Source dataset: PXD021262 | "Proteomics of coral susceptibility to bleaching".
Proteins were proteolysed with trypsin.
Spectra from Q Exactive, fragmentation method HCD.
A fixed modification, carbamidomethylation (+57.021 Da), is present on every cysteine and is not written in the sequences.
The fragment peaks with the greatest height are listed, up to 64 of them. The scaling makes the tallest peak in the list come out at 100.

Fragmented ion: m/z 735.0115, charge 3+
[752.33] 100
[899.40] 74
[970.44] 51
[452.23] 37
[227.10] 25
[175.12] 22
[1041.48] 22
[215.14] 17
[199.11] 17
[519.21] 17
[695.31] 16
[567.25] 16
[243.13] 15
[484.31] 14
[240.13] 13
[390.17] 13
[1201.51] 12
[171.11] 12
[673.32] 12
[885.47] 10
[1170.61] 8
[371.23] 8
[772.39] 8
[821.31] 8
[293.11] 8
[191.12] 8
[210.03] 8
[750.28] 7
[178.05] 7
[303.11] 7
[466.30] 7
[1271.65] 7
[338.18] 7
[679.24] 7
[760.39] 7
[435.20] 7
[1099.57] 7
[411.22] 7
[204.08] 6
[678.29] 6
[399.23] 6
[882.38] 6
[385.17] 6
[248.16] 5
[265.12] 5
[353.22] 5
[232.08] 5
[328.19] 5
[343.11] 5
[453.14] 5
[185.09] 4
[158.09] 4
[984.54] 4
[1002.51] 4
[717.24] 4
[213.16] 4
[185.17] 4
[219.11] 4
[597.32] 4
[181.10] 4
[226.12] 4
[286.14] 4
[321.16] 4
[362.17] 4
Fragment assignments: 752.33 [y6] | 899.40 [y7] | 970.44 [y8] | 452.23 [y3] | 227.10 [int. PE] | 175.12 [y1] | 1041.48 [y9] | 215.14 [a2] | 199.11 [int. PE-CO] | 519.21 [int. PEYE] | 695.31 [y5] | 567.25 [y4] | 243.13 [b2] | 484.31 [b4] | 390.17 [int. PEY] | 1201.51 [y10] | 371.23 [b3] | 293.11 [int. EY] | 191.12 [int. AF-CO] | 750.28 [int. PEYECA] | 303.11 [int. CAA] | 466.30 [b4-H2O] | 338.18 [y2] | 679.24 [int. PEYEC] | 435.20 [y3-NH3] | 204.08 [int. CA-CO] | 678.29 [y5-NH3] | 882.38 [y7-NH3] | 265.12 [int. EY-CO] | 353.22 [b3-H2O] | 232.08 [int. CA] | 453.14 [int. YEC] | 158.09 [y1-NH3] | 1002.51 [b8] | 219.11 [int. AF] | 321.16 [y2-NH3]
Call: IEKLPEYECAAFGQDNYR
Match probability: 99%
Competing matches: none found
Molecular formula: C97H143N25O32S | Mass error: +3.4 ppm | Intensity explained: 77% | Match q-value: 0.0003 | Measured neutral mass: 2202.013 Da | Order not fixed by the main ion series: I1-E2, P5-E8